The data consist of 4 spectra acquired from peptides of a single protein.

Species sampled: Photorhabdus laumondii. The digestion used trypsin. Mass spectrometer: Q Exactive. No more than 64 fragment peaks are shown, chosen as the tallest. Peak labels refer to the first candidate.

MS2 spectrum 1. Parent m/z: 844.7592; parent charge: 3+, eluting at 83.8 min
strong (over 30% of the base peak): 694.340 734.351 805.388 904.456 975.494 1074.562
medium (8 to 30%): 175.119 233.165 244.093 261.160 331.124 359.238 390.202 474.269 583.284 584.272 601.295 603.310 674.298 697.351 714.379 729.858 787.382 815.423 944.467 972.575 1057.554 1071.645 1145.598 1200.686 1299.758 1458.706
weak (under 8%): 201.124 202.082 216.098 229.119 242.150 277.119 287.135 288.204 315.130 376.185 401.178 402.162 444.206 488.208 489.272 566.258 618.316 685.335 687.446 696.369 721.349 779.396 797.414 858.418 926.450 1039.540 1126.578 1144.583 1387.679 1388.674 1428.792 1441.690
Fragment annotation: 175.12 y1 +R, 288.20 y2 +L, 359.24 y3 +A, 474.27 y4 +D, 603.31 y5 +E, 734.35 y6 +M, 805.39 y7 +A, 904.46 y8 +V, 975.49 y9 +A, 1074.56 y10 +V, 1145.60 y11 +A, 1388.67 y13 +NE, 216.10 b3 +ASG, 287.14 b4 +A, 401.18 b5 +N, 488.21 b6 +S, 601.30 b7 +I, 714.38 b8 +L, 815.42 b9 +T, 944.47 b10 +E, 1057.55 b11 +L, 1144.58 b12 +S, 1387.68 b14 +NE, 1458.71 b15 +A, 787.38 y7-18, 583.28 b7-18, 584.27 b7-17, 696.37 b8-18, 697.35 b8-17, 797.41 b9-18, 926.45 b10-18, 1039.54 b11-18, 1126.58 b12-18, 1441.69 b15-17, 201.12 int SI, 202.08 int NS, 242.15 int AVA, 244.09 int NE, 315.13 int NEA, 331.12 int SNE, 402.16 int SNEA, 444.21 int ELSN
Leading candidate: ASGANSILTELSNEAVAVAMEDALR - secure
Likely interfering peptide: LFEVEVEGVNTLLVK [z=2] - 261.16 b2, 390.20 b3, 489.27 b4, 618.32 b5, 687.45 y6, 972.58 y9, 1071.65 y10, 1200.69 y11, 1299.76 y12, 1428.79 y13

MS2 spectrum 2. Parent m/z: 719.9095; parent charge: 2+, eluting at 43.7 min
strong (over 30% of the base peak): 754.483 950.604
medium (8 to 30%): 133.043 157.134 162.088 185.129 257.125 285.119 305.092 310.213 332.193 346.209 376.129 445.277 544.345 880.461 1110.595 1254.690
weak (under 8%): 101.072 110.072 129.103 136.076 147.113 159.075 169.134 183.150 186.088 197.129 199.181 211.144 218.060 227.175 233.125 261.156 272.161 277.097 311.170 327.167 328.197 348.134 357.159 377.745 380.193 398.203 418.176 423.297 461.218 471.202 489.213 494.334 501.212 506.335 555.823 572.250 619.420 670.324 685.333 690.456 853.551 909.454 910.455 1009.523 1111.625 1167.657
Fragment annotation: 147.11 y1 +K, 261.16 y3 +GG, 332.19 y4 +A, 445.28 y5 +I, 544.35 y6 +V, 754.48 y8 +PI, 377.75 y8^2+, 853.55 y9 +V, 950.60 y10 +P, 555.82 y11^2+ +C(cam), 1167.66 y12 +G, 1254.69 y13 +S, 185.13 b2 +IA, 272.16 b3 +S, 489.21 b5 +GC(cam), 685.33 b7 +PV, 129.10 y1-18, 311.17 b4-18, 471.20 b5-18, 157.13 a2, 461.22 a5, 159.08 int AS, 169.13 int PV-28, 183.15 int PI-28, 186.09 int AGG, 197.13 int PV, 211.14 int PI, 218.06 int GC(cam), 305.09 int SGC(cam), 310.21 int VPI, 357.16 int C(cam)PV, 376.13 int ASGC(cam), 423.30 int PIVI, 494.33 int PIVIA, 506.34 int PVPIV, 619.42 int PVPIVI, 133.04 Imm-C(cam)
Leading candidate: IASGC(cam)PVPIVIAGGK - secure

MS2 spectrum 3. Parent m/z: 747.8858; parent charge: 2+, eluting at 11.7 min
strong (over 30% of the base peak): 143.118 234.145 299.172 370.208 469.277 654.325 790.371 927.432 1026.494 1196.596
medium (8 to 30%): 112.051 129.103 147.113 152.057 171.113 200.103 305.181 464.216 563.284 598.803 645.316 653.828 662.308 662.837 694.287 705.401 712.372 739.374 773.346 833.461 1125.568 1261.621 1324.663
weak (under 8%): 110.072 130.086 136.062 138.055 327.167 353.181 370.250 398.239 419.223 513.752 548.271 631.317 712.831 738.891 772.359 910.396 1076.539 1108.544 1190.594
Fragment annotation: 147.11 y1 +K, 234.15 y2 +S, 305.18 y3 +A, 419.22 y4 +N, 548.27 y5 +E, 662.31 y6 +N, 790.37 y7 +Q, 927.43 y8 +H, 464.22 y8^2+, 1026.49 y9 +V, 513.75 y9^2+, 1125.57 y10 +V, 563.28 y10^2+, 1196.60 y11 +A, 598.80 y11^2+, 1324.66 y12 +Q, 662.84 y12^2+, 712.37 y13^2+ +V, 171.11 b2 +AV, 299.17 b3 +Q, 370.21 b4 +A, 469.28 b5 +V, 705.40 b7 +VH, 833.46 b8 +Q, 1076.54 b10 +NE, 1190.59 b11 +N, 1261.62 b12 +A, 631.32 b12^2+, 129.10 y1-18, 130.09 y1-17, 772.36 y7-18, 773.35 y7-17, 910.40 y8-17, 1108.54 y10-17, 653.83 y12-18^2+, 654.33 y12-17^2+, 353.18 b4-17, 143.12 a2, 738.89 precursor-18^2+, 739.37 precursor-17^2+, 200.10 int QA, 398.24 int VQAV, 110.07 Imm-H
Leading candidate: AVQAVVHQNENASK - secure

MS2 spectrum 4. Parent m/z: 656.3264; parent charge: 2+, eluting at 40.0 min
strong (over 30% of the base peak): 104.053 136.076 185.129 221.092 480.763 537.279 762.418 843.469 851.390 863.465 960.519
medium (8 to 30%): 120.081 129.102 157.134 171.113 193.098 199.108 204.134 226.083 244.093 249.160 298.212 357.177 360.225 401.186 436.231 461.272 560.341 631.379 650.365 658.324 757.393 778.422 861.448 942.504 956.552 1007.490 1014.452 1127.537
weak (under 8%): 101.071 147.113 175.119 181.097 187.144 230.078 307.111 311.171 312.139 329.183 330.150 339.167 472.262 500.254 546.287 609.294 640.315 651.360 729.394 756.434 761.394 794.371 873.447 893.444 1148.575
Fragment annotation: 147.11 y1 +K, 204.13 y2 +G, 360.23 y4 +GV, 461.27 y5 +T, 560.34 y6 +V, 631.38 y7 +A, 762.42 y8 +M, 863.47 y9 +T, 960.52 y10 +P, 480.76 y10^2+, 546.29 y11^2+ +M, 1148.58 y12 +G, 221.09 b2 +YG, 129.10 y1-18, 942.50 y10-18, 537.28 y11-18^2+, 193.10 a2, 181.10 int PT-18, 199.11 int PT, 312.14 int MPT-18, 329.18 int AVTG, 330.15 int MPT, 401.19 int PTMA, 500.25 int PTMAV, 104.05 Imm-M, 136.08 Imm-Y
Leading candidate: YGMPTMAVTGVGK - secure
Likely interfering peptide: LGFKGETQVNDQLTGFGR [z=3] - 171.11 b2, 175.12 y1, 436.23 y4, 650.37 y6, 778.42 y7, 861.45 b8, 893.44 y8, 1007.49 y9

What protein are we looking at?
3-hydroxy-5-phosphonooxypentane-2,4-dione thiolase (lsrF, Q7N2D6).

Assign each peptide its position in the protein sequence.
ASGANSILTELSNEAVAVAMEDALR (108-132), YGMPTMAVTGVGK (166-178), IASGCPVPIVIAGGK (214-228), AVQAVVHQNENASK (268-281).

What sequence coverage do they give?
The peptides include 67 of the 291 residues of the protein (23%).